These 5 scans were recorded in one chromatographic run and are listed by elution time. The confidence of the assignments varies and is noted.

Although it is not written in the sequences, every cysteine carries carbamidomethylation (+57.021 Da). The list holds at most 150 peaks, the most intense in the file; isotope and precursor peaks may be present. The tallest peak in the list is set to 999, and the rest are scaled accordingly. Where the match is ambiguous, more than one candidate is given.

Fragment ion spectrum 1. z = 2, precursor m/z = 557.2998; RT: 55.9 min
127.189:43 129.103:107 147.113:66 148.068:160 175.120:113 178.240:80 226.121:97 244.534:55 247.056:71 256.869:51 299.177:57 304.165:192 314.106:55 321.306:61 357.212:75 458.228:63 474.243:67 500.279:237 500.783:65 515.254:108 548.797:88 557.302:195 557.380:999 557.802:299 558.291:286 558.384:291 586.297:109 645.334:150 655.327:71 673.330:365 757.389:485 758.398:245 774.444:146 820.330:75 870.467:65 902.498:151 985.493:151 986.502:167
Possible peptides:
* KDLPGALDER | 90%
Chemical formula: C47H80N14O17 | Share of listed intensity explained: 32% | Bond coverage: 5 of 9
Annotated peaks: 175.120 y1, 226.121 b2-H2O, 304.165 y2, 357.212 b3, 515.254 y4-NH3, 548.797 precursor-NH3^2, 557.302 precursor^2, 757.389 y7, 758.398 y7+i, 870.467 y8, 985.493 y9, 986.502 y9+i

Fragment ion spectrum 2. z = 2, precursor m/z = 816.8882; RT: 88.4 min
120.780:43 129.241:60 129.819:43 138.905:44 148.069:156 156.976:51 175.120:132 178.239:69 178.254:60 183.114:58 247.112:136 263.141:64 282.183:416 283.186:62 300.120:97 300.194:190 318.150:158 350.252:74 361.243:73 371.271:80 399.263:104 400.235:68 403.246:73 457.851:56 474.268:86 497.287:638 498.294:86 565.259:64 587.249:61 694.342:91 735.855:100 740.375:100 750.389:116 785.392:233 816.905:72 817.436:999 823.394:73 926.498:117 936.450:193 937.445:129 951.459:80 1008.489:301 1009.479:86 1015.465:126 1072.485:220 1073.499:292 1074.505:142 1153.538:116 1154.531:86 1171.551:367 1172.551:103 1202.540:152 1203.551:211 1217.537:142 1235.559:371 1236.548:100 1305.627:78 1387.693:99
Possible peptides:
* VM[Oxidation]AIEHADFEGIER | 99%
Chemical formula: C70H109N19O24S | Share of listed intensity explained: 21% | Bond coverage: 8 of 13
Annotated peaks: 175.120 y1, 183.114 b2-CH4SO, 247.112 b2, 318.150 b3, 474.268 y4, 750.389 y6, 936.450 y8, 937.445 y8+i, 1073.499 y9, 1074.505 y9+i, 1202.540 y10, 1203.551 y10+i

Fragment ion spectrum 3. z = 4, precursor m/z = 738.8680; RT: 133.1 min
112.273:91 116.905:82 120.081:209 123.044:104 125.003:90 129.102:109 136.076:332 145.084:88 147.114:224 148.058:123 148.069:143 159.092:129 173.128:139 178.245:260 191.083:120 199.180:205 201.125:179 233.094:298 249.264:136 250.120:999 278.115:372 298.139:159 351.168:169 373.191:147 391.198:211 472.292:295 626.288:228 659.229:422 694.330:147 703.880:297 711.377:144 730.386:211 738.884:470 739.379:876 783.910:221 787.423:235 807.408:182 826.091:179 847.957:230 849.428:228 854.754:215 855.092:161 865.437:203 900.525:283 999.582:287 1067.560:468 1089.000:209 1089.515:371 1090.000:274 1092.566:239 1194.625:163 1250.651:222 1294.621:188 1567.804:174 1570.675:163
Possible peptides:
* NYISSGFFNLDKPSNPSSHEVVSWIK | 90%
Chemical formula: C135H198N34O41 | Share of listed intensity explained: 37% | Bond coverage: 8 of 25
Annotated peaks: 120.081 immonium F, 129.102 y1-H2O, 136.076 immonium Y, 147.114 y1, 159.092 immonium W, 250.120 a2, 278.115 b2, 373.191 b3-H2O, 391.198 b3, 783.910 y14^2, 807.408 b22^3, 847.957 y15^2, 854.754 y23^3, 855.092 y23^3+i, 1067.560 y9-NH3, 1092.566 y19^2, 1194.625 y21^2, 1250.651 y11-H2O

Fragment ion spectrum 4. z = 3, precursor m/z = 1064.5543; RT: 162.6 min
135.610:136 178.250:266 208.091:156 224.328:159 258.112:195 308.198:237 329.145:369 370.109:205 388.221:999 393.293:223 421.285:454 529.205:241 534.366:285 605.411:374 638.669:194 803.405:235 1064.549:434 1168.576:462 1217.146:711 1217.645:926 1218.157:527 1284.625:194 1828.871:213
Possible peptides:
* QEAVSMIPPLLLAPTSEHFVLDLCAAPGSK | 60%
Annotated peaks: 258.112 b2, 308.198 IPP internal, 329.145 b3, 388.221 y4, 534.366 PPLLL internal, 803.405 y8, 1064.549 precursor^3, 1217.146 y23^2, 1217.645 y23^2+i, 1828.871 y17

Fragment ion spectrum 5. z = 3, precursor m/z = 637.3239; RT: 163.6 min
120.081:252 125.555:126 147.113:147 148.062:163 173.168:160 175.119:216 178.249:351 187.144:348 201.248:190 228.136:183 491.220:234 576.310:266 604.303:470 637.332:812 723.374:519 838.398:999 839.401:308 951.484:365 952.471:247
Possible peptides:
* TLM[Oxidation]ELLNQLDGFDSLGK | 90%
Chemical formula: C83H136N20O29S | Share of listed intensity explained: 77% | Bond coverage: 6 of 16
Annotated peaks: 120.081 immonium F, 147.113 y1, 187.144 a2, 228.136 LN internal, 491.220 b4, 576.310 a5, 604.303 b5, 637.332 precursor^3, 723.374 y7, 838.398 y8, 839.401 y8+i, 951.484 y9

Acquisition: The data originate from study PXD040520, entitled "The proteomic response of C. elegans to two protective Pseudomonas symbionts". This one is from Caenorhabditis elegans. Experimental condition: material: whole body; genotype: wild type; treatment: Pseudomonas lurida MYb11; time: 12 h post L4 (young adult); medium: peptone-free medium plates. Digestion was done with trypsin. Measured on Orbitrap Fusion Lumos (HCD).